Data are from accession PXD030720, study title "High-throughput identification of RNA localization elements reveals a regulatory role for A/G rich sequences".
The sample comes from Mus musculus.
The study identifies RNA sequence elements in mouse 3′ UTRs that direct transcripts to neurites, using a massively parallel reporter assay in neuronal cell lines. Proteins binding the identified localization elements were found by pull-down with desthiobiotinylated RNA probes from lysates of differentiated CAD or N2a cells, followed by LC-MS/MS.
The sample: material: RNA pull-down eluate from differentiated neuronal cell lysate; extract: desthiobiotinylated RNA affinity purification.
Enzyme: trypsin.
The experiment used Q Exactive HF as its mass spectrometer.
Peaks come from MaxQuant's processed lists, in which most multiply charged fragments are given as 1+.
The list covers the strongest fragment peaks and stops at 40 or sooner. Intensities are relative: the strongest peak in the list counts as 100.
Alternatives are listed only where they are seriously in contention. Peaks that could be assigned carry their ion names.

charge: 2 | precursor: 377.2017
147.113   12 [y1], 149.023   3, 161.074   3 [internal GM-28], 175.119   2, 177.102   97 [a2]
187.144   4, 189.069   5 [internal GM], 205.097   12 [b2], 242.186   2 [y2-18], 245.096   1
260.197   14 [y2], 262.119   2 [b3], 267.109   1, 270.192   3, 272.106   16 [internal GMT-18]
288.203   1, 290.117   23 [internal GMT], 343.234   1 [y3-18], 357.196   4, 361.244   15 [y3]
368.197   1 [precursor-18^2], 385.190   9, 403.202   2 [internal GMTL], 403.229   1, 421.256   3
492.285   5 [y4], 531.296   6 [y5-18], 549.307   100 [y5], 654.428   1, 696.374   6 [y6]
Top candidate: GFGMTLK (confident)
Modified residues: none; Chemical formula: C34H56N8O9S; Matched intensity: 91%; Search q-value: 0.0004; From protein: Cap-specific mRNA (nucleoside-2'-O-)-methyltransferase 1 (Cmtr1, Q9DBC3); Neutral mass: 752.389 Da; Order not fixed by the main ion series: none